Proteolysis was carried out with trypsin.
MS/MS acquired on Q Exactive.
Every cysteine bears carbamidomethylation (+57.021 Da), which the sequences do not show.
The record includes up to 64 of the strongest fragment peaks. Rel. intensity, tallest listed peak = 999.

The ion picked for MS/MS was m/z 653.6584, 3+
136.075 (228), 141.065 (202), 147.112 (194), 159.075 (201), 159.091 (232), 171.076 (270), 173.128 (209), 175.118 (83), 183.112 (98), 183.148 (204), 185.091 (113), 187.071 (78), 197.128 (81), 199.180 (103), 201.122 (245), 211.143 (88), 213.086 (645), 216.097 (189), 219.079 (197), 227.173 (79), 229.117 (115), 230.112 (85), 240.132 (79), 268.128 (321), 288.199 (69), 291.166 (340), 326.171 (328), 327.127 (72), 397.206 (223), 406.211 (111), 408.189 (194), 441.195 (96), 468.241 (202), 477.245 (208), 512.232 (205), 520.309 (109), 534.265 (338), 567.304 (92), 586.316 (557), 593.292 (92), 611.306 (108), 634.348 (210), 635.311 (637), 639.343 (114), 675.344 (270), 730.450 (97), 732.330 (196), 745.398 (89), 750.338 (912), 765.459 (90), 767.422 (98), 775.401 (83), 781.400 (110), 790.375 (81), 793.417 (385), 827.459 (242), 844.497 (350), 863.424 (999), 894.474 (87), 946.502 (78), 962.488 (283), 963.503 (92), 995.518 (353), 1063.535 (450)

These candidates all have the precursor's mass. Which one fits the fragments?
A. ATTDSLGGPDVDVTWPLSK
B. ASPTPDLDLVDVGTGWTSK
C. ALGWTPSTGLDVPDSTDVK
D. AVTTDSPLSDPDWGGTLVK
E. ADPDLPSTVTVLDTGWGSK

Option E.

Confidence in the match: 90%
Interpreted peaks: 147.112 y1 | 159.075 a2 | 159.091 imm W | 187.071 b2 | 291.166 y3 | 326.171 int(PDL) | 441.195 int(DPDL) | 477.245 y4 | 512.232 b5 | 534.265 y5 | 635.311 y6 | 732.330 y7-H2O | 750.338 y7 | 863.424 y8 | 962.488 y9 | 1063.535 y10